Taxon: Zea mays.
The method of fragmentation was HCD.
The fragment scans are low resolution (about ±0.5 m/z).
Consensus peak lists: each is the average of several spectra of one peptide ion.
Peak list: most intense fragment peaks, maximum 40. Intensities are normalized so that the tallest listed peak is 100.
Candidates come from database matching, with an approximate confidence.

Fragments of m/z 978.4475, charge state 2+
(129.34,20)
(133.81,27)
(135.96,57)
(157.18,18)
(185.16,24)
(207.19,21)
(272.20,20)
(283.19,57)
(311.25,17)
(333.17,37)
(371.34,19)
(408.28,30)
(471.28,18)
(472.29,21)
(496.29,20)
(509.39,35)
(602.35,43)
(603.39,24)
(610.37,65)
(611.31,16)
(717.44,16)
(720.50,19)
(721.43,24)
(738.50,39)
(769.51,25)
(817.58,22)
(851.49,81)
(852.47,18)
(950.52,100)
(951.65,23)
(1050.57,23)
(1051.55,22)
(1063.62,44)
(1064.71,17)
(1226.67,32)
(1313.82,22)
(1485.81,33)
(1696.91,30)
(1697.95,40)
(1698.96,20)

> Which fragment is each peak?
imm(Y)	135.96
a2	283.19
b2	311.25
y3	408.28
b3	471.28
y4	509.39
y5	610.37
y5 isotope	611.31
y6-H2O	720.50
y6-NH3	721.43
y6	738.50
y7	851.49
y7 isotope	852.47
y8	950.52
y8 isotope	951.65
y9	1063.62
y9 isotope	1064.71
y10	1226.67
y11	1313.82
y13	1485.81

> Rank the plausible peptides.
  FYC[+57.0215]GDSYIVLQTTC[+57.0215]TK - 99%

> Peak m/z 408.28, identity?
That peak, m/z 408.28, is y3: the last 3 residues (CTK), charge 1+.

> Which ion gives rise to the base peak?
It is y8 at m/z 950.52: the last 8 residues (VLQTTCTK), charge 1+.